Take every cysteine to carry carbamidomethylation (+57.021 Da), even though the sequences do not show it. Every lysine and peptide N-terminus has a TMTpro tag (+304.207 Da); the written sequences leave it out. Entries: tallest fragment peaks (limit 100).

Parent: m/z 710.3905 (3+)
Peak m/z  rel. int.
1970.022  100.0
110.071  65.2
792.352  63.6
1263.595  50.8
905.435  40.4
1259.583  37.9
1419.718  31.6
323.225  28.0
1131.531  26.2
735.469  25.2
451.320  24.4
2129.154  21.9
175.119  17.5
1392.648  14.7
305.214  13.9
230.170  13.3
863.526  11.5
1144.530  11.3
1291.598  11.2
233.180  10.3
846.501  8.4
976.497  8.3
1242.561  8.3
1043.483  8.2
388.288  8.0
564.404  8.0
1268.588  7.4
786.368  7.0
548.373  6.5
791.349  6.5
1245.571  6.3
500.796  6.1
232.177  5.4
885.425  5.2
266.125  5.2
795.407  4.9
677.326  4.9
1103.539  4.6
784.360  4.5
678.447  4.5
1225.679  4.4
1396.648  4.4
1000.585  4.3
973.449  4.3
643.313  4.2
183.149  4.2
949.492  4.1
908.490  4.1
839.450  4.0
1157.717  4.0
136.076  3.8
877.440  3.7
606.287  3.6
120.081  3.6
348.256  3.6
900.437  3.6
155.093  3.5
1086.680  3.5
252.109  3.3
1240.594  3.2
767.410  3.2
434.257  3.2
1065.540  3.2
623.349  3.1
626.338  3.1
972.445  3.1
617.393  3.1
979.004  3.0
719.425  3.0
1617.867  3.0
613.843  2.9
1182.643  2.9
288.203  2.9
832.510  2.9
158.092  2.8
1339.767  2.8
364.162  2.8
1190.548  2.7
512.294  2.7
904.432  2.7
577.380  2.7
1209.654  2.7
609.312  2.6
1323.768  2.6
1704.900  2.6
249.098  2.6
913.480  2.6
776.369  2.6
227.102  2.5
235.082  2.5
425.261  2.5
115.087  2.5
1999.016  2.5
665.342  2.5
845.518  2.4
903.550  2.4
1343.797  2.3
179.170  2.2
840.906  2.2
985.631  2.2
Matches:
* KTFTAWCNSHLR - confident
Mods: only the fixed ones | Elemental formula: C83[13C]14H151N23[15N]4O24S | Mass error: -0.0 ppm | Bond coverage: 11 of 11 | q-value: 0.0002 | Order taken from the database: none
Annotated peaks: 110.071 [imm. H]; 120.081 [imm. F]; 158.092 [y1-NH3]; 175.119 [y1]; 288.203 [y2]; 305.214 [whole tag]; 425.261 [y3]; 512.294 [y4]; 609.312 [y5-NH3]; 626.338 [y5]; 786.368 [y6]; 972.445 [y7]; 985.631 [b3]; 1043.483 [y8]; 1086.680 [b4]; 1144.530 [y9]; 1157.717 [b5]; 1291.598 [y10]; 1343.797 [b6]; 1392.648 [y11]; 1617.867 [b8]; 1704.900 [b9]; 2129.154 [parent]

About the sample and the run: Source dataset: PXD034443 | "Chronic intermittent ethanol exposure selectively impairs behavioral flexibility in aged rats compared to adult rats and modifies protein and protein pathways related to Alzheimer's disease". The sample under study is from Rattus norvegicus. The peptides result from digestion with trypsin. Instrument for these spectra: Q Exactive HF.